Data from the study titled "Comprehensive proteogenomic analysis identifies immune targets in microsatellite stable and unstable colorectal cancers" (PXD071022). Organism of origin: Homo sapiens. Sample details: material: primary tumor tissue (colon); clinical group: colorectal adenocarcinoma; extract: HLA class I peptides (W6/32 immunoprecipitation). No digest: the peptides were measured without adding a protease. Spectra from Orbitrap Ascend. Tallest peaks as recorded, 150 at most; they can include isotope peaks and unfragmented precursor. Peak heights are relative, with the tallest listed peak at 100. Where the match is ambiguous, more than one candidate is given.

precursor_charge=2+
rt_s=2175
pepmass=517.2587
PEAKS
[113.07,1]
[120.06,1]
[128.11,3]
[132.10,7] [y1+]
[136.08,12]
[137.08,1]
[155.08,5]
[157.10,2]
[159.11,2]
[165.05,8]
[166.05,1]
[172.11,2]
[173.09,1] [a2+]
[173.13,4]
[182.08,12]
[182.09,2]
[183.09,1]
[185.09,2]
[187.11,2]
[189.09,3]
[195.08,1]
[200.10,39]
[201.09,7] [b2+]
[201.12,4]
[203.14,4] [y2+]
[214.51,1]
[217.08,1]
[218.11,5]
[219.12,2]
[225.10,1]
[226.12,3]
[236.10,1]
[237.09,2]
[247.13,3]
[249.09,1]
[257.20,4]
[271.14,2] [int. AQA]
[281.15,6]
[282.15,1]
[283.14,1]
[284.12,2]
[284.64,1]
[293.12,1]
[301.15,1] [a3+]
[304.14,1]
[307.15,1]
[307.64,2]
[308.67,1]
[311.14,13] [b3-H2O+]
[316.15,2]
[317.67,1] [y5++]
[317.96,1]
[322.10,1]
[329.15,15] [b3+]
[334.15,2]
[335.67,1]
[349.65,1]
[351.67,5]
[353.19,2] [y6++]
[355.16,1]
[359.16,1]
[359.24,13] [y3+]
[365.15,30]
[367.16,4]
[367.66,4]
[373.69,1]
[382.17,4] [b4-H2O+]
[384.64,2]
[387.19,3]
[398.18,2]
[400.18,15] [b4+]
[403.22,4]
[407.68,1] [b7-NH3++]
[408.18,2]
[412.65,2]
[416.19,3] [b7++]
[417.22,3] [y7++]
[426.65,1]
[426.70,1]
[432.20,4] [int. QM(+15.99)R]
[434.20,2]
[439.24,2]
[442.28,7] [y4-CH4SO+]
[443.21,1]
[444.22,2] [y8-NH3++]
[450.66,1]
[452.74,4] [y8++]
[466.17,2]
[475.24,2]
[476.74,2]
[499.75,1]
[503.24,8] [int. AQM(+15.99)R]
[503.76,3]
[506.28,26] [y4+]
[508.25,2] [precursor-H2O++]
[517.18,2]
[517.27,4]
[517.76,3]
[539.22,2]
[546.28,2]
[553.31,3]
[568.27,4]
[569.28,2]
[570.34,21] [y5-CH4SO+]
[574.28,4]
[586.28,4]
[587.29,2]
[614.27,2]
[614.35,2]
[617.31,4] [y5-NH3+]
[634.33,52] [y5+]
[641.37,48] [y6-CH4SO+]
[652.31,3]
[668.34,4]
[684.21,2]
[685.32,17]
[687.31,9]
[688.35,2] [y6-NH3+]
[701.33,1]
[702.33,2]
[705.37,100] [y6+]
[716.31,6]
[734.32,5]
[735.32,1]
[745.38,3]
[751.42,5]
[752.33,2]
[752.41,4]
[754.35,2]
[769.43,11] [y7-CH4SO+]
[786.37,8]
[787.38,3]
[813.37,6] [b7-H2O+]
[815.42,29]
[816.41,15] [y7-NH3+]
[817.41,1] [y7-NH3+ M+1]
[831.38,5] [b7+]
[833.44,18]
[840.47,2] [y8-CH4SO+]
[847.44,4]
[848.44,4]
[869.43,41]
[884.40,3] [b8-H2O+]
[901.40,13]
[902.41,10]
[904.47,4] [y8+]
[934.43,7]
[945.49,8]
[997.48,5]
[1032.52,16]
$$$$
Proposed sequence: (+42.01)-SAQAQM(+15.99)RAL (confident)
Mods: acetylation on the N-terminus and oxidation on M6
Elemental formula: C41H72N14O15S
Calculated mass: 1032.5022 Da
Bonds covered: 8 of 8
Source protein: Putative RNA-binding protein Luc7-like 1 (LUC7L, Q9NQ29)
Species: Homo sapiens
Order taken from the database: none